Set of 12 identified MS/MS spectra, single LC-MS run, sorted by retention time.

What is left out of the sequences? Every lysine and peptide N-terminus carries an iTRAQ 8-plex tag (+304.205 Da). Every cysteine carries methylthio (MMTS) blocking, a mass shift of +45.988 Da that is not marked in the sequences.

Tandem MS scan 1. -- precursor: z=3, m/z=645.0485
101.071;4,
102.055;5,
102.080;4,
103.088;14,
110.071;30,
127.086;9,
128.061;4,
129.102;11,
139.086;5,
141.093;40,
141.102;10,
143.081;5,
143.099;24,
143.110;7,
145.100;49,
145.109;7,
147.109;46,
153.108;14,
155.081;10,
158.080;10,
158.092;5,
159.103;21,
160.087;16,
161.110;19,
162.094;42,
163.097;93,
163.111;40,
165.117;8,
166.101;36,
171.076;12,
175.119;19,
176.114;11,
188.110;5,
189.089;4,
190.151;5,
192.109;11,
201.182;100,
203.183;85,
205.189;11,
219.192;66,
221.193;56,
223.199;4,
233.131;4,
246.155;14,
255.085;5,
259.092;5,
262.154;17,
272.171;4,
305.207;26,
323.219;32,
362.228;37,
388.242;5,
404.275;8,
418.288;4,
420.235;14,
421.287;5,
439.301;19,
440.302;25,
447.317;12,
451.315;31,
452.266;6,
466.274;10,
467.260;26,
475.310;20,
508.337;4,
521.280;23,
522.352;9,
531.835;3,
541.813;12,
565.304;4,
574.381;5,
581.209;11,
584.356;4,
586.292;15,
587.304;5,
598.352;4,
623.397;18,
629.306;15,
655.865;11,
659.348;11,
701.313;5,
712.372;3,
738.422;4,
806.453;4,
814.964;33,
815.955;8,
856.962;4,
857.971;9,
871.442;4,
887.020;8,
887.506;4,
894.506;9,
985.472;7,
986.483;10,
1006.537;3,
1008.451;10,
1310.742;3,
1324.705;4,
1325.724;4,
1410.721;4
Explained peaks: 451.32 is y1 +K | 522.35 is y2 +A | 623.40 is y3 +T | 738.42 is y4 +D | 521.28 is b2 +TD | 541.81 is b4^2 +KE | 598.35 is b5^2 +L | 1310.74 is b6 +D | 655.87 is b6^2 | 102.06 is immonium E | 305.21 is whole tag
Putative IDs:
#1 TDKELDTAK (probable)
Theoretical neutral mass: 1932.1296 Da; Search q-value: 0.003; Measured neutral mass: 1932.124 Da

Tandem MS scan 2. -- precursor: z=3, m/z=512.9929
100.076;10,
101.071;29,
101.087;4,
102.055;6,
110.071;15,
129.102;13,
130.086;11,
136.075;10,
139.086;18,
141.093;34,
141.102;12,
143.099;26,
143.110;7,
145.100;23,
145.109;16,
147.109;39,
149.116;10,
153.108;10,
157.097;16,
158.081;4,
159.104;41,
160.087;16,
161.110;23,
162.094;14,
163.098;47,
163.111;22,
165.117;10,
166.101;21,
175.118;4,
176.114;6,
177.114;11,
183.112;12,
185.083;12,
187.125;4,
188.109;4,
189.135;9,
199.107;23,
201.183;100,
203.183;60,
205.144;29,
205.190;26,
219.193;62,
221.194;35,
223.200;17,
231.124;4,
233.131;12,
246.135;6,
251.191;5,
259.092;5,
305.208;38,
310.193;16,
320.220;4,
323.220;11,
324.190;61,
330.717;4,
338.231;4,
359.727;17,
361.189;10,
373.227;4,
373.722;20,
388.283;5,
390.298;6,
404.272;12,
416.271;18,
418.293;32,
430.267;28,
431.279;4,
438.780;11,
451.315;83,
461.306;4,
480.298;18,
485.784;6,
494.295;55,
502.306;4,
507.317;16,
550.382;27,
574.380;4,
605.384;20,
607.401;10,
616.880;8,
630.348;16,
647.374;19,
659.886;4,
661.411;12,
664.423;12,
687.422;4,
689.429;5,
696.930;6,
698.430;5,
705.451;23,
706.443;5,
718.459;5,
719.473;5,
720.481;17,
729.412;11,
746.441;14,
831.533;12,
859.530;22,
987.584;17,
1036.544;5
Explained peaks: 451.32 is y1 +K | 550.38 is y2 +V | 461.31 is b1 +R | 647.37 is b3 +GE | 324.19 is b3^2 | 746.44 is b4 +V | 373.72 is b4^2 | 859.53 is b5 +L | 430.27 is b5^2 | 987.58 is b6 +Q | 494.30 is b6^2 | 661.41 is y3-17 | 630.35 is b3-17 | 729.41 is b4-17 | 485.78 is b6-17^2 | 831.53 is a5 | 507.32 is precursor-17^3 | 101.07 is immonium Q | 102.06 is immonium E | 305.21 is whole tag
Putative IDs:
#1 RGEVLQVK (secure)
Theoretical neutral mass: 1535.9609 Da; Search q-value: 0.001; Protein: Inorganic pyrophosphatase (Nurf-38, A0A0V1E0J7); Measured neutral mass: 1535.957 Da

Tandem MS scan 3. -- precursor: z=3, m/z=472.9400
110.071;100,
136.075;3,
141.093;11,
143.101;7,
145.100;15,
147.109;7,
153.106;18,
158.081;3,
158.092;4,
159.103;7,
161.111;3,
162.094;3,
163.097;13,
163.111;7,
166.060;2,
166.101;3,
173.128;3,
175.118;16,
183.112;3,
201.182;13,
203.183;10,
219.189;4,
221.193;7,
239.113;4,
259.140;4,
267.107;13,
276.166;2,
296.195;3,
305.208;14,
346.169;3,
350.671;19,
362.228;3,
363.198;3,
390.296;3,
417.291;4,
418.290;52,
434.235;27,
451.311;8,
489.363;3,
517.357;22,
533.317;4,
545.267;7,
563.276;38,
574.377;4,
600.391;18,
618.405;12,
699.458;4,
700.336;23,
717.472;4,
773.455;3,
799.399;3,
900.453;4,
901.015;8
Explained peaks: 175.12 is y1 +R | 276.17 is y2 +T | 363.20 is y3 +S | 434.24 is y4 +A | 563.28 is y5 +E | 700.34 is y6 +H | 350.67 is y6^2 | 799.40 is y7 +V | 900.45 is y8 +T | 418.29 is b1 +L | 517.36 is b2 +V | 618.41 is b3 +T | 717.47 is b4 +V | 158.09 is y1-17 | 259.14 is y2-17 | 346.17 is y3-17 | 545.27 is y5-18 | 600.39 is b3-18 | 699.46 is b4-18 | 390.30 is a1 | 489.36 is a2 | 239.11 is int. HE-28 | 267.11 is int. HE | 110.07 is immonium H
Putative IDs:
#1 LVTVHEASTR (secure)
Theoretical neutral mass: 1415.8039 Da; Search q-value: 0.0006; Protein: Uncharacterized protein (T4D_6606, A0A0V1FU42); Measured neutral mass: 1415.798 Da

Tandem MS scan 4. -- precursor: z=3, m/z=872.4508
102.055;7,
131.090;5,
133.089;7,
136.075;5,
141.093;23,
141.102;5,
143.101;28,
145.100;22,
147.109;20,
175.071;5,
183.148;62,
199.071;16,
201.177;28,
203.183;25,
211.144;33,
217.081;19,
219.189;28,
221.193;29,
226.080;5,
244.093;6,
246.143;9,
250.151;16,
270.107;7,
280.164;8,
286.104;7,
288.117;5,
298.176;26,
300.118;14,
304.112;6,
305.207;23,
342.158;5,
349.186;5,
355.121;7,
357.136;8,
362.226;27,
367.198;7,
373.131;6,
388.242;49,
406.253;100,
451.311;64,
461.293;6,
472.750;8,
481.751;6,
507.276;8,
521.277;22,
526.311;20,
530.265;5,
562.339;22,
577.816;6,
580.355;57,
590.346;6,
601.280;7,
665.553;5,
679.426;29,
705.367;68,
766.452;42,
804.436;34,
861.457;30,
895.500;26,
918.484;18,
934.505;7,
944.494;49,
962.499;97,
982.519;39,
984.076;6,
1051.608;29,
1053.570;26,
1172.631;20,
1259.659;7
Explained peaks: 451.31 is y1 +K | 580.36 is y2 +E | 679.43 is y3 +V | 766.45 is y4 +S | 895.50 is y5 +E | 982.52 is y6 +S | 1053.57 is y7 +A | 406.25 is b1 +T | 590.35 is b3 +PS | 705.37 is b4 +D | 804.44 is b5 +V | 861.46 is b6 +G | 962.50 is b7 +T | 1172.63 is b9 +PI | 1259.66 is b10 +S | 944.49 is b7-18 | 562.34 is a3 | 934.51 is a7 | 175.07 is int. SS | 183.15 is int. PI-28 | 199.07 is int. SE-18 | 211.14 is int. PI | 217.08 is int. SE | 270.11 is int. SEA-18 | 280.16 is int. PIS-18 | 288.12 is int. SEA | 298.18 is int. PIS | 300.12 is int. PSD | 304.11 is int. SSE | 601.28 is int. PISSSE | 102.06 is immonium E
Putative IDs:
#1 TPSDVGTPISSSEASESVEK (secure)
Theoretical neutral mass: 2614.3435 Da; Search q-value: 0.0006; Measured neutral mass: 2614.331 Da

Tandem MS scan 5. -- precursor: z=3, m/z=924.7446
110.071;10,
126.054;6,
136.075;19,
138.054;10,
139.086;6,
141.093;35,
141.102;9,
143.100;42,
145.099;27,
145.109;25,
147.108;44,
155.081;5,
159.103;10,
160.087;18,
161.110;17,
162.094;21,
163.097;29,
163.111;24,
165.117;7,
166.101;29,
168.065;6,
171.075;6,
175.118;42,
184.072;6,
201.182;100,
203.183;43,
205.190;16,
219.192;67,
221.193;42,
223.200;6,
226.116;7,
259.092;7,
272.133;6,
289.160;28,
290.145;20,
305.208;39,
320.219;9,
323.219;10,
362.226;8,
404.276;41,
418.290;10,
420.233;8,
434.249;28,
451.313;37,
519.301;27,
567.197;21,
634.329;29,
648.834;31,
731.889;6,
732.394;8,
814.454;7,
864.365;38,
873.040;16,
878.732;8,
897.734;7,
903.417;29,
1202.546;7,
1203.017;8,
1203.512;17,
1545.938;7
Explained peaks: 175.12 is y1 +R | 289.16 is y2 +N | 567.20 is y4 +CE | 864.37 is y7 +PTV | 648.83 is y8^2 +K | 404.28 is b1 +V | 519.30 is b2 +D | 634.33 is b3 +D | 272.13 is y2-17 | 305.21 is whole tag
Putative IDs:
#1 VDDM[Oxidation]CTGEGSDKPTVCENR (probable)
Theoretical neutral mass: 2771.2154 Da; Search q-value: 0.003; Protein: GLIPR1-like protein 1 (GLIPR1L1, A0A0V1ECP8); Measured neutral mass: 2771.212 Da

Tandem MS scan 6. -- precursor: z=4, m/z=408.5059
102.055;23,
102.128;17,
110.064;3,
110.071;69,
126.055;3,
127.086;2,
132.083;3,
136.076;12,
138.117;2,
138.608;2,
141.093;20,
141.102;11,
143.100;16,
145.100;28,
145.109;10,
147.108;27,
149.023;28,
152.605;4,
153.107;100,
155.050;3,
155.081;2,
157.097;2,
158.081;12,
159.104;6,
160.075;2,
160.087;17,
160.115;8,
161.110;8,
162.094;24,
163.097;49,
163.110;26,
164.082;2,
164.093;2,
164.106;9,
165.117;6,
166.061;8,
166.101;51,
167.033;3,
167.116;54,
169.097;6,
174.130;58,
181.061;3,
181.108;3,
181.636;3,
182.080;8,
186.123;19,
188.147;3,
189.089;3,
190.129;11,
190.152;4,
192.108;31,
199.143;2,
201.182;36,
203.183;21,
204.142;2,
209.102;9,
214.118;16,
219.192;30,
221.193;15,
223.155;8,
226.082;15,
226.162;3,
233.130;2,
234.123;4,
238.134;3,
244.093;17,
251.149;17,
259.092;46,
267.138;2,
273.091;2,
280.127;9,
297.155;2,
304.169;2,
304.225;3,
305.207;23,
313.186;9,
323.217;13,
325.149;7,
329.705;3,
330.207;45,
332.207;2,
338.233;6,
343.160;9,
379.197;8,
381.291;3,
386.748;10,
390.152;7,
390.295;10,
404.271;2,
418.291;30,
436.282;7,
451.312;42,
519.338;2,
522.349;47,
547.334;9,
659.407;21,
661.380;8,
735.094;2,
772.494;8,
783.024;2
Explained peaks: 451.31 is y1 +K | 226.16 is y1^2 | 522.35 is y2 +A | 659.41 is y3 +H | 330.21 is y3^2 | 772.49 is y4 +L | 386.75 is y4^2 | 436.28 is y5^2 +V | 418.29 is b1 +I | 547.33 is b2 +E | 661.38 is b3 +N | 390.30 is a1 | 519.34 is a2 | 313.19 is int. NVV | 325.15 is int. ENV-18 | 343.16 is int. ENV | 102.06 is immonium E | 110.07 is immonium H | 305.21 is whole tag
Putative IDs:
#1 IENVVLHAK (secure)
Theoretical neutral mass: 1630.0027 Da; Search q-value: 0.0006; Protein: Uncharacterized protein (T4A_6762, A0A0V0YBA3); Measured neutral mass: 1629.994 Da

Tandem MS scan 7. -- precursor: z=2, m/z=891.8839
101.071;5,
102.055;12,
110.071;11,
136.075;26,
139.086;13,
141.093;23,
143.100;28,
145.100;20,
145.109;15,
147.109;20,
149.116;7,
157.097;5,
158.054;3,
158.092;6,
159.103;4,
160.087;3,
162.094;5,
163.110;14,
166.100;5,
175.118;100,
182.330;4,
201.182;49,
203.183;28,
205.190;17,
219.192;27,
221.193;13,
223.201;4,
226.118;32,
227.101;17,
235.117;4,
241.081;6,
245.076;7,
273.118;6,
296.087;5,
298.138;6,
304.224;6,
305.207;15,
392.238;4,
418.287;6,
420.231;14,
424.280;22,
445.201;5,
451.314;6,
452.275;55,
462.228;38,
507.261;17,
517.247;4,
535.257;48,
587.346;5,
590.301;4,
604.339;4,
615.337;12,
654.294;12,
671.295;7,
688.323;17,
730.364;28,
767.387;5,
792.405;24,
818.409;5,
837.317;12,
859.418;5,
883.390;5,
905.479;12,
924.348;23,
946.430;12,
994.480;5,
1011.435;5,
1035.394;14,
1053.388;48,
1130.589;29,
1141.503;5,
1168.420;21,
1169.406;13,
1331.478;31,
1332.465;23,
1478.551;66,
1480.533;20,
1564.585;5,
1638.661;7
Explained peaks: 175.12 is y1 +R | 462.23 is y4 +ATD | 688.32 is y6 +PE | 837.32 is y7 +C | 924.35 is y8 +S | 1053.39 is y9 +E | 1168.42 is y10 +D | 1331.48 is y11 +Y | 452.28 is b1 +F | 615.34 is b2 +Y | 730.36 is b3 +D | 859.42 is b4 +E | 946.43 is b5 +S | 158.09 is y1-17 | 273.12 is y2-17 | 445.20 is y4-17 | 671.30 is y6-17 | 1035.39 is y9-18 | 424.28 is a1 | 587.35 is a2 | 298.14 is int. PEA | 102.06 is immonium E | 136.08 is immonium Y
Putative IDs:
#1 FYDESCPEATDR (secure)
Theoretical neutral mass: 1781.7543 Da; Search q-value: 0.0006; Protein: Uncharacterized protein (T4B_3569, A0A0V1JHL1); Measured neutral mass: 1781.753 Da

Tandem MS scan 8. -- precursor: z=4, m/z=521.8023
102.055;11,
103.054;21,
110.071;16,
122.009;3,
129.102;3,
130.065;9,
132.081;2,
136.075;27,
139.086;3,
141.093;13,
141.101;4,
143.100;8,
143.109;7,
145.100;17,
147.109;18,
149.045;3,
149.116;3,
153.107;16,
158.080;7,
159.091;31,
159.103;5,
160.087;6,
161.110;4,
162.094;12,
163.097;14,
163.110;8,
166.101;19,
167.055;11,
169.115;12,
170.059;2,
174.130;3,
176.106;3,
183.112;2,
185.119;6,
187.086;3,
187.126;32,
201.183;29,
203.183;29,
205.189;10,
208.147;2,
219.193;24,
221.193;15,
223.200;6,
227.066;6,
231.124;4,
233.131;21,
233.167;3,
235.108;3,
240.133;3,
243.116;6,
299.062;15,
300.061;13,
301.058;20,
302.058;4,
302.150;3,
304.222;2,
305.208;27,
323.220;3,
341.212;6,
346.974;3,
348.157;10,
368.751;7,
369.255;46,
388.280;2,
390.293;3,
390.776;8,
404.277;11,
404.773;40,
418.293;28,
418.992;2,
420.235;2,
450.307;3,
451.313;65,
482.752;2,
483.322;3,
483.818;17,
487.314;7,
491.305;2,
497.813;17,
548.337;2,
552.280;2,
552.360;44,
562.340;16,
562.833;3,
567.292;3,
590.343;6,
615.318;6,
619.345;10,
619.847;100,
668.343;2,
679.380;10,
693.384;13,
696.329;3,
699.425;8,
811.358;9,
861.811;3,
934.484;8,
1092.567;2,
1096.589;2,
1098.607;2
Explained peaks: 451.31 is y1 +K | 552.36 is y2 +T | 699.43 is y3 +F | 369.26 is b1^2 +K | 404.77 is b2^2 +A | 497.81 is b3^2 +W | 562.34 is b4^2 +E | 619.85 is b5^2 +D | 693.38 is b6^2 +F | 341.21 is y3-18^2 | 102.06 is immonium E | 159.09 is immonium W | 305.21 is whole tag
Putative IDs:
#1 KAWEDFFTK (secure)
Theoretical neutral mass: 2083.1870 Da; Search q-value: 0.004; Protein: Myoglobin (GLBB, A0A0V1HP80); Measured neutral mass: 2083.180 Da

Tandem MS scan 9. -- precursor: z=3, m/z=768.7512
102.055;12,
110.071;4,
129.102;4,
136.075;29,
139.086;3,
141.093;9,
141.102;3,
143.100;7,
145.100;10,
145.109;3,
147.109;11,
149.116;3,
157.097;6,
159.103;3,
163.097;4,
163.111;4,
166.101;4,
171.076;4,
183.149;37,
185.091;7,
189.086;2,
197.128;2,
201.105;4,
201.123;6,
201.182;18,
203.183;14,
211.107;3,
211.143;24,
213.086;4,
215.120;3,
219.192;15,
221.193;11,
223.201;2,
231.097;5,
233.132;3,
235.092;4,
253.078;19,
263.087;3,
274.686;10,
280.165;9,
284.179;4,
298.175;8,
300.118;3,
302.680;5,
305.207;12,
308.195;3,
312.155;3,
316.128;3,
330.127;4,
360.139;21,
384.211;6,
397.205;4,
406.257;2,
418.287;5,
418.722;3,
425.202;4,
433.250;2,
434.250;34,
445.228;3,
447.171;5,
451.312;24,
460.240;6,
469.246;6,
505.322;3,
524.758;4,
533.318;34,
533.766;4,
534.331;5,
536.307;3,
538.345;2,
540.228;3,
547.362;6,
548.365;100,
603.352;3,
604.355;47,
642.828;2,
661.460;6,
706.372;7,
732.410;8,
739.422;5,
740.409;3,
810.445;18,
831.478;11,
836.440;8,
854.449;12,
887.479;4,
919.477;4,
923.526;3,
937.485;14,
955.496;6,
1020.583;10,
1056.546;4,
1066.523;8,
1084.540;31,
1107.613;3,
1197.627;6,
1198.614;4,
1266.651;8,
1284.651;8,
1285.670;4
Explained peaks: 451.31 is y1 +K | 548.37 is y2 +P | 274.69 is y2^2 | 810.45 is y4 +CL | 923.53 is y5 +I | 1020.58 is y6 +P | 1107.61 is y7 +S | 434.25 is b1 +E | 533.32 is b2 +V | 604.36 is b3 +A | 854.45 is b5 +YS | 955.50 is b6 +T | 1084.54 is b7 +E | 1197.63 is b8 +I | 1284.65 is b9 +S | 836.44 is b5-18 | 937.49 is b6-18 | 1066.52 is b7-18 | 1266.65 is b9-18 | 406.26 is a1 | 505.32 is a2 | 1056.55 is a7 | 157.10 is int. SP-28 | 171.08 is int. ST-18 | 183.15 is int. PI-28 | 185.09 is int. SP | 189.09 is int. ST | 201.12 is int. IS | 211.14 is int. PI | 213.09 is int. TE-18 | 231.10 is int. TE | 235.09 is int. IC-28 | 263.09 is int. IC | 280.17 is int. ISP-18 | 298.18 is int. ISP | 360.14 is int. PIC | 447.17 is int. SPIC | 102.06 is immonium E | 136.08 is immonium Y | 305.21 is whole tag
Putative IDs:
#1 EVAYSTEISPICLPK (secure)
Theoretical neutral mass: 2303.2367 Da; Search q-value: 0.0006; Protein: Cytohesin-3 (Cyth3, A0A0V1FR09); Measured neutral mass: 2303.232 Da

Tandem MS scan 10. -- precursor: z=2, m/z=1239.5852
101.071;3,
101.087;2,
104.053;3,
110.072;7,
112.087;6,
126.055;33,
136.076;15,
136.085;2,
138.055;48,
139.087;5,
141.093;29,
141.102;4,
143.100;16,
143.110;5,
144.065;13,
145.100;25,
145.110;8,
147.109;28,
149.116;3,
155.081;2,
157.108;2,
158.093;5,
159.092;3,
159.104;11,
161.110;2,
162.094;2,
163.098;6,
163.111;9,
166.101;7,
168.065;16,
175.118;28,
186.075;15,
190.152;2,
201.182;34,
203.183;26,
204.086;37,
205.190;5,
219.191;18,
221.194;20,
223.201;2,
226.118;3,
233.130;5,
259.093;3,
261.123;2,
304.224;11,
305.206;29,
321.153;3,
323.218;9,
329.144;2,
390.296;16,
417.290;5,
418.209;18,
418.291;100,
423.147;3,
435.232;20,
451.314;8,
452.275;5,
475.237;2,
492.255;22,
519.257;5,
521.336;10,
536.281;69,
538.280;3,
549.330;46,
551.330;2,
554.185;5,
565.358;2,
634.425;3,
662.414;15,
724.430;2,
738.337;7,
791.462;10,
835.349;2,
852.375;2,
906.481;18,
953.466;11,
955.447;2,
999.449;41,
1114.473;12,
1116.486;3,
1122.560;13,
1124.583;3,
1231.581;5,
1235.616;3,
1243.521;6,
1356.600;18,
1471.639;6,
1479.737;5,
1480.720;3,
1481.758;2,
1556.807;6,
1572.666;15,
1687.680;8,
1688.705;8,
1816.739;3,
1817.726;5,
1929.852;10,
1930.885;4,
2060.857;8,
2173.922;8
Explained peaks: 175.12 is y1 +R | 435.23 is y3 +PY | 536.28 is y4 +T | 738.34 is y6 +SD | 852.38 is y7 +N | 999.45 is y8 +F | 1114.47 is y9 +D | 1243.52 is y10 +E | 1356.60 is y11 +L | 1471.64 is y12 +D | 1572.67 is y13 +T | 1687.68 is y14 +D | 1816.74 is y15 +E | 1929.85 is y16 +L | 2060.86 is y17 +M | 418.29 is b1 +L | 549.33 is b2 +M | 662.41 is b3 +L | 791.46 is b4 +E | 906.48 is b5 +D | 1122.56 is b7 +TD | 1479.74 is b10 +LED | 157.11 is y1-18 | 158.09 is y1-17 | 321.15 is y2-17 | 418.21 is y3-17 | 519.26 is y4-17 | 835.35 is y7-17 | 390.30 is a1 | 521.34 is a2 | 634.43 is a3 | 261.12 is int. PY | 104.05 is immonium M | 112.09 is immonium R-17 | 136.08 is immonium Y
Putative IDs:
#1 LMLEDTDLEDFNSDTPYR (secure)
Theoretical neutral mass: 2477.1575 Da; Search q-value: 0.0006; Protein: Calreticulin (CALR, A0A0V0Y9M3); Measured neutral mass: 2477.156 Da

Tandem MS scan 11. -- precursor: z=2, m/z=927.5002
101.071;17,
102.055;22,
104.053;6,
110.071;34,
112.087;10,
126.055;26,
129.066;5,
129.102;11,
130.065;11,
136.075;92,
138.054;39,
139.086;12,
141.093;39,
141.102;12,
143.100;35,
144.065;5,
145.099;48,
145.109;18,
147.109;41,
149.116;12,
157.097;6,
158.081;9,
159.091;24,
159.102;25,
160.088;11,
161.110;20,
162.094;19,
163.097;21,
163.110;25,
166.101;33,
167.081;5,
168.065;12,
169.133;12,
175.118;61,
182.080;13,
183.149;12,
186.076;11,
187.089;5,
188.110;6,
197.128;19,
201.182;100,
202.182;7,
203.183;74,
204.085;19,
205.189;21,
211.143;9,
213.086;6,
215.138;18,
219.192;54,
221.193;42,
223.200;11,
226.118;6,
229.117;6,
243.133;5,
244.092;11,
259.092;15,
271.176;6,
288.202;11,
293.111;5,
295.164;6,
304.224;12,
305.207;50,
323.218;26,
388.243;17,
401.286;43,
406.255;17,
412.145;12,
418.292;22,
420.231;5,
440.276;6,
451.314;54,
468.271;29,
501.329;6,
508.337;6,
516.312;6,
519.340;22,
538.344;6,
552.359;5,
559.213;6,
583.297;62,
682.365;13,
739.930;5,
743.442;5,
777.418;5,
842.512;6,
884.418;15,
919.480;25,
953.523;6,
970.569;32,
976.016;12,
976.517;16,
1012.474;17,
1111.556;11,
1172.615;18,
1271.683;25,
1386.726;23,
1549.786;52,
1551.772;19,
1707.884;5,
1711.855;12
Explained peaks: 175.12 is y1 +R | 288.20 is y2 +I | 401.29 is y3 +L | 516.31 is y4 +D | 743.44 is y6 +VQ | 842.51 is y7 +V | 970.57 is y8 +Q | 1172.62 is y10 +SD | 1271.68 is y11 +V | 1386.73 is y12 +D | 468.27 is b1 +Y | 583.30 is b2 +D | 682.37 is b3 +V | 884.42 is b5 +SD | 1012.47 is b6 +Q | 1111.56 is b7 +V | 271.18 is y2-17 | 953.52 is y8-17 | 1549.79 is b11-17 | 440.28 is a1 | 101.07 is immonium Q | 112.09 is immonium R-17 | 136.08 is immonium Y
Putative IDs:
#1 YDVSDQVVQDLIR (secure)
Theoretical neutral mass: 1852.9837 Da; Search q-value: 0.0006; Measured neutral mass: 1852.986 Da

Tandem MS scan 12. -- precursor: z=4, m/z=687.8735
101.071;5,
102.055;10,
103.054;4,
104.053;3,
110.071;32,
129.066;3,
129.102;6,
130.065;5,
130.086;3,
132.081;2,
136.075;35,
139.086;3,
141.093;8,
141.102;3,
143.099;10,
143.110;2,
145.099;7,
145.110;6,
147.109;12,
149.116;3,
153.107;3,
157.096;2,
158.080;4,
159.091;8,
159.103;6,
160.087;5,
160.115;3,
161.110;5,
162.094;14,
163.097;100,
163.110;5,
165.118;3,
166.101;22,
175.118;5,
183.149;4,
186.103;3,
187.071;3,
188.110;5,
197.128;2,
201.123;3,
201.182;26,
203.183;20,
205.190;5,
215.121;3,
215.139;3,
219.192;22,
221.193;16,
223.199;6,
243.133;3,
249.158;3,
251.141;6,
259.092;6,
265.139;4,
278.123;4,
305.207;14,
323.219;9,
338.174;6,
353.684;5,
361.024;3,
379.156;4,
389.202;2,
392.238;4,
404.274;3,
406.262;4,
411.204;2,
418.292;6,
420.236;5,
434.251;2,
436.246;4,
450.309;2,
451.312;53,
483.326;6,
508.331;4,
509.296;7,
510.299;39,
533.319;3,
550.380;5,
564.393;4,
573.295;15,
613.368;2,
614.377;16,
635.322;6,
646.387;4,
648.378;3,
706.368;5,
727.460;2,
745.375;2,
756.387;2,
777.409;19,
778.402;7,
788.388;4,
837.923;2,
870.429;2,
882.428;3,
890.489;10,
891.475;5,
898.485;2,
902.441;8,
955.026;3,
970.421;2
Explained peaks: 451.31 is y1 +K | 614.38 is y2 +Y | 727.46 is y3 +L | 392.24 is b1 +S | 635.32 is b3 +EN | 706.37 is b4 +A | 777.41 is b5 +A | 890.49 is b6 +L | 788.39 is b13^2 | 837.92 is b14^2 +V | 902.44 is b15^2 +E | 102.06 is immonium E | 104.05 is immonium M | 110.07 is immonium H | 136.08 is immonium Y
Putative IDs:
#1 SENAALVGSAM[Oxidation]HSVEFALYK (probable)
Theoretical neutral mass: 2747.4414 Da; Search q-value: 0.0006; Measured neutral mass: 2747.465 Da

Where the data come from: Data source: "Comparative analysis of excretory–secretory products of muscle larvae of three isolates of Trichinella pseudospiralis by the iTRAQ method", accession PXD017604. Taxonomy: Trichinella pseudospiralis. Sample details: material: excretory-secretory products of muscle larvae; time: muscle larva stage; isolates mixed: USA, Australia, Russia (2 channels each). The proteins were cleaved with trypsin. The mass spectrometer used for acquisition was Q Exactive.